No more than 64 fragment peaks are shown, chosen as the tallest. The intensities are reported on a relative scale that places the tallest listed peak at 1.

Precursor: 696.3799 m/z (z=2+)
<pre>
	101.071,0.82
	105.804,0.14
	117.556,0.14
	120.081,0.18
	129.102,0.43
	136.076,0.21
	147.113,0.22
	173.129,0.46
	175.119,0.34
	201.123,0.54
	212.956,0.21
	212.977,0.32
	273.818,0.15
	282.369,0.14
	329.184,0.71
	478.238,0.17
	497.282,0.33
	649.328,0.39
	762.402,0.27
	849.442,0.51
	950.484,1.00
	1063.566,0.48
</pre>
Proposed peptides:
1. SLQITSLANSTTR (confidence 0.99)
Bonds covered: 7 of 12
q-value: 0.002
Neutral mass: 1390.745 Da
Specificity: one end was not made by the enzyme
Ions assigned:
- 175.12: y1
- 649.33: y6
- 762.40: y7
- 849.44: y8
- 950.48: y9
- 1063.57: y10
- 201.12: b2
- 329.18: b3
- 173.13: a2
- 101.07: Imm-Q

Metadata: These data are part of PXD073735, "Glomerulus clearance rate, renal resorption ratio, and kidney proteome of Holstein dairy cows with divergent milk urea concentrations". Sample organism: Bos taurus. Conditions of this sample: strain: German Holstein; material: kidney cortex and medulla; medium: total mixed ration, 15% crude protein. The proteins were cleaved with trypsin. Mass spectrometer: Q Exactive HF.